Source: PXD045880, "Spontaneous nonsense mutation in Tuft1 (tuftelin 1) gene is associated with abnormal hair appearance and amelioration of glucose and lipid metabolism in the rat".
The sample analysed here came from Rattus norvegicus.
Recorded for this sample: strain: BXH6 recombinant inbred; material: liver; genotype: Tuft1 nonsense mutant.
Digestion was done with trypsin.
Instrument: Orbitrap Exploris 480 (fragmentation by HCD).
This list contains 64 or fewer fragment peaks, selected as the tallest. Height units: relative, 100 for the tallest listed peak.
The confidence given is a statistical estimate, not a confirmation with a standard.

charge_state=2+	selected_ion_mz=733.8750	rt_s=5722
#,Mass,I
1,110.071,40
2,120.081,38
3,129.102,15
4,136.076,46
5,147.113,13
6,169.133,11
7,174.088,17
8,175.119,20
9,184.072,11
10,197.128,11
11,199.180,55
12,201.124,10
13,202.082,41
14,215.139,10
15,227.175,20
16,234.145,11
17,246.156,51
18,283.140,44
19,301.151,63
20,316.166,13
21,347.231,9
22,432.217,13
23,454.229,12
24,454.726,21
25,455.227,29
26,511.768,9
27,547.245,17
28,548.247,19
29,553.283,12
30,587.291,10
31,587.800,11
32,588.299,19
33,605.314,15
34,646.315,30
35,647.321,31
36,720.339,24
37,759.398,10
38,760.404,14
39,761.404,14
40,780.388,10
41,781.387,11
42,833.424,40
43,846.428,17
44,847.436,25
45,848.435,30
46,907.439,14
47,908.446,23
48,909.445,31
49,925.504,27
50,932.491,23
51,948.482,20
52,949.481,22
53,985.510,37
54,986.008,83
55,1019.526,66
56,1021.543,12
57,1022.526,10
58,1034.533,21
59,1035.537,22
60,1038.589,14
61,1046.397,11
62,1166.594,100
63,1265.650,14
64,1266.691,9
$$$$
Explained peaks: 120.08 is imm F | 129.10 is y1-H2O | 147.11 is y1 | 174.09 is a2 | 184.07 is b2-H2O | 202.08 is b2 | 234.15 is y2 | 283.14 is b3-H2O | 301.15 is b3 | 347.23 is y3 | 605.31 is y5 | 720.34 is y6 | 833.42 is y7 | 932.49 is y8 | 1019.53 is y9 | 1166.59 is y10
Putative peptide: NSVFSVLDEEISK
Assignment confidence: secure, 99%
Modifications: none | Chemical formula: C64H103N15O24 | Monoisotopic mass: 1465.7300 Da | Explained intensity: 34% | Backbone bonds with an ion: 10 of 12 | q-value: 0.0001 | From protein: Microtubule-actin cross-linking factor 1 (Macf1, D3ZHV2) | Measured neutral mass: 1465.735 Da | Order not shown by the fragments: N1-S2